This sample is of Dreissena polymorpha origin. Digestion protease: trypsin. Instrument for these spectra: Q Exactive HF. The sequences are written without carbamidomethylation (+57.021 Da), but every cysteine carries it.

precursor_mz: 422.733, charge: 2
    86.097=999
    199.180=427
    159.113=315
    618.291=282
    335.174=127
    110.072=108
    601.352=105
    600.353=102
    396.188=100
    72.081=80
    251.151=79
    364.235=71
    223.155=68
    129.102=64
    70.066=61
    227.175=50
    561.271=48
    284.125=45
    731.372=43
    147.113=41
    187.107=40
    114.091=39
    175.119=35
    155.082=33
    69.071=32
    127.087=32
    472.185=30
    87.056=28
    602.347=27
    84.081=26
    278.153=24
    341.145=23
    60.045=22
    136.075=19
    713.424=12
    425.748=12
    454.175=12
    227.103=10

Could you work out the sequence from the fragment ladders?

For the precursor at m/z 422.733 in charge state 2+, the neutral mass is 843.451 Da.

y series, reading in from the C-terminus, initial value water plus a proton (19.018):
y1 147.113: +128.095 = K
y2 278.153: +131.040 = M
y3 335.174: +57.021 = G
y5 561.271: +226.097 = a gap that fits E + P (order open)
y6 618.291: +57.020 = G
y7 731.372: +113.081 = L/I
From the last y ion up to MH+: 113.09 = L/I

The steps fix LLG(226.097 Da)GMK, where a mass stands for residues that they leave open. Leu and Ile weigh the same, so both are written L.

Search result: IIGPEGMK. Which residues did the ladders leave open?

226.097 = PE (calculated 226.095)
Peptide mass: 843.452 Da (calculated).

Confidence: very strong
What each peak is:
86.097 → imm L/I
199.180 → a2
618.291 → y6
335.174 → y3
129.102 → y1-H2O
70.066 → imm P
227.175 → b2
561.271 → y5
284.125 → internal GPE
731.372 → y7
147.113 → y1
155.082 → internal GP
127.087 → internal GP-CO
84.081 → imm K-NH3
278.153 → y2
341.145 → internal GPEG
227.103 → internal PE